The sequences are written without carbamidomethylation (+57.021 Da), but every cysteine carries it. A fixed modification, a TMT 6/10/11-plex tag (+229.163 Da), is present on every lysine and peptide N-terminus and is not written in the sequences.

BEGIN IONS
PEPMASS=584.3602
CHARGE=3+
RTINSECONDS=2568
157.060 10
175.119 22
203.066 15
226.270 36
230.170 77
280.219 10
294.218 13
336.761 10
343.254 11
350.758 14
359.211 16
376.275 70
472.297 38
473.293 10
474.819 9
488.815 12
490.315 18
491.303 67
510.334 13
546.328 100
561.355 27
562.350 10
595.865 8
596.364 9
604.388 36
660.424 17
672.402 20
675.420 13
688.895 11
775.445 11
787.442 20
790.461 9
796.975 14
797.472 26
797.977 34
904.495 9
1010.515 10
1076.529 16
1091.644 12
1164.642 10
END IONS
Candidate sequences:
1) KLFEDVANK, probability 0.99
Modifications: only the fixed ones; Elemental formula: C72[13C]12H138N15[15N]3O21; Monoisotopic mass: 1750.0598 Da; Precursor error: -0.6 ppm; Bonds covered: 8 of 8; Protein match: Ubiquitin carboxyl-terminal hydrolase 47 (USP47, Q96K76); Residues: 72-80; Species: Homo sapiens; Order not fixed by the main ion series: none
Identified fragments: 546.33 [b5 2+], 230.17 [intact tag], 376.28 [y1], 561.36 [y3], 490.32 [y2], 660.42 [y4], 350.76 [b2 2+], 294.22 [b1 2+], 1091.64 [b5], 488.82 [b4 2+], 775.45 [y5], 473.29 [y2-NH3], 1164.64 [y8], 596.36 [b6 2+ isotope], 904.50 [y6], 595.87 [b6 2+]

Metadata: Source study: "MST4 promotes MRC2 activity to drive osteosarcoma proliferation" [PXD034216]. Material from Homo sapiens was analysed. Sample details: strain: SaOS-2; material: osteosarcoma cells; tmt mix: MST4 overexpression and empty vector control, three replicates each. Digestion of the proteins employed trypsin. Precursors were fragmented using HCD; instrument: Orbitrap Fusion.